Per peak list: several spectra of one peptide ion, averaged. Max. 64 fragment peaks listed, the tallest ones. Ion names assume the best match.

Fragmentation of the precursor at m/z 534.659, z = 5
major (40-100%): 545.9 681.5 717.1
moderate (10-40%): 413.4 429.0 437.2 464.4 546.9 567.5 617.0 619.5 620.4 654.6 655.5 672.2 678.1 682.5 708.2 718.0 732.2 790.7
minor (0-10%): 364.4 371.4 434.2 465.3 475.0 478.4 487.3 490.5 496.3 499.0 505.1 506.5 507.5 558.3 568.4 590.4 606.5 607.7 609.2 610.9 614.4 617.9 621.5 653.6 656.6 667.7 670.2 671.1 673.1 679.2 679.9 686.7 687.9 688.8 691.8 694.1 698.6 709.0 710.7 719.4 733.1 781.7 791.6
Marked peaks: 429.0 is y7++, 464.4 is y8++, 545.9 is y9++, 619.5 is y10++, 437.2 is y11+++, 567.5 is b10++, 617.0 is b11++, 681.5 is b12++, 717.1 is b13++, 790.7 is b14++
Best candidate: EFRDTTRVGAVEAM[Oxidation]YADMAARHR (85%)
Mods: oxidation on M14
Formula: C111H177N37O36S2
Share of listed intensity explained: 48%
Bond coverage: 7 of 22
Order not fixed by the main ion series: E1-A10, D17-R23

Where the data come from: Sample origin: Schizosaccharomyces pombe. Fragment ions were generated by CID. Fragment masses are of low resolution, good to about 0.5 m/z.